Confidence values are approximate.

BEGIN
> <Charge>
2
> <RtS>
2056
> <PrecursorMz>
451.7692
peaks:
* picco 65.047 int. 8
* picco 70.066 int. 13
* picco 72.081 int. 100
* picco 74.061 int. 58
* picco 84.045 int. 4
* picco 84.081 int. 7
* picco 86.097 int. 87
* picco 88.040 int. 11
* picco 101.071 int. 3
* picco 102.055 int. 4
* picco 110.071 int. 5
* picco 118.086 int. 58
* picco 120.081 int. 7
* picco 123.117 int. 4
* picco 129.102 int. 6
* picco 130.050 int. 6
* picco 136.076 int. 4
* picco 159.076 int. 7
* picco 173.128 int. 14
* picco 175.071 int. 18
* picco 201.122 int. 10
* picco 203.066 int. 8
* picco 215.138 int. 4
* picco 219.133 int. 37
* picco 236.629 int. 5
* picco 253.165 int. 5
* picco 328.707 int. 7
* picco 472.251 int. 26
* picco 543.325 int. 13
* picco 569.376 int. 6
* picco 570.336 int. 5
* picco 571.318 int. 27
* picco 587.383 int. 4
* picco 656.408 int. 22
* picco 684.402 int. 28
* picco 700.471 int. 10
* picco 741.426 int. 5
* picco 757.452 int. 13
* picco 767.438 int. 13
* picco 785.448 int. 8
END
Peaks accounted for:
y1 118.086
y2 219.133
y5 587.383
y6 700.471
b2 203.066
b4 472.251
b4 2+ 236.629
b5 571.318
b6 684.402
b7 785.448
y2-H2O 201.122
y5-H2O 569.376
b7-H2O 767.438
a1 88.040
a2 175.071
a5 543.325
a6 656.408
a7 757.452
int(LT) 215.138
imm. V 72.081
imm. T 74.061
imm. L/I 86.097
Best match: DSLRVLTV (very high, 99%)
Molecular formula: C39H71N11O13; Intensity explained: 83%; Bonds covered: 6 of 7; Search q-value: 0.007; Protein: WD repeat and FYVE domain-containing protein 3 (WDFY3, Q8IZQ1); Protein's organism: Homo sapiens; Neutral mass: 901.524 Da

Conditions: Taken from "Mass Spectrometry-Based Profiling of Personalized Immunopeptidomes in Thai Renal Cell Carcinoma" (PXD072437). Sample source (organism): Homo sapiens. Sample conditions: material: kidney tumour tissue; clinical group: renal cell carcinoma; extract: HLA class I immunopeptides (W6/32 immunoprecipitation); fraction: 4. A protease was not used on the sample before the peptides were measured. Acquisition was done on Q Exactive HF.